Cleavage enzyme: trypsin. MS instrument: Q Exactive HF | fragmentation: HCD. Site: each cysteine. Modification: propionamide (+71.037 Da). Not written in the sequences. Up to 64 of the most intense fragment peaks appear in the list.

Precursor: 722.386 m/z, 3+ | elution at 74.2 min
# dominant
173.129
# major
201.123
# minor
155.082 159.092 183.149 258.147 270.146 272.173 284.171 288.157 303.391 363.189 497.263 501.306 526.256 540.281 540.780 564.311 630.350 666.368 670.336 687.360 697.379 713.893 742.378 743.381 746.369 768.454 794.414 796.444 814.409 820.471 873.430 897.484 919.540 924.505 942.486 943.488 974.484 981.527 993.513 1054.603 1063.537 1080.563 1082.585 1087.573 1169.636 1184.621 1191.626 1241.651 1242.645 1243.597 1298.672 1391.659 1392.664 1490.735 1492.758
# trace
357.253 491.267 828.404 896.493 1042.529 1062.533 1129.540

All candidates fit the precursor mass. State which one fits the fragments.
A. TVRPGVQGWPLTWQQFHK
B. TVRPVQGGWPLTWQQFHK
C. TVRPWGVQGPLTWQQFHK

C - TVRPWGVQGPLTWQQFHK.

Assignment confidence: 99%
Fragment ions: 155.082: int GP, 159.092: W immonium, 173.129: a2, 201.123: b2, 284.171: y2, 491.267: b9++, 497.263: int RPWG, 670.336: y5-NH3, 687.360: y5, 697.379: b6, 768.454: a7, 796.444: b7, 873.430: y6, 924.505: b8, 974.484: y7, 981.527: b9, 1087.573: y8, 1184.621: y9, 1241.651: y10, 1242.645: y10 isotope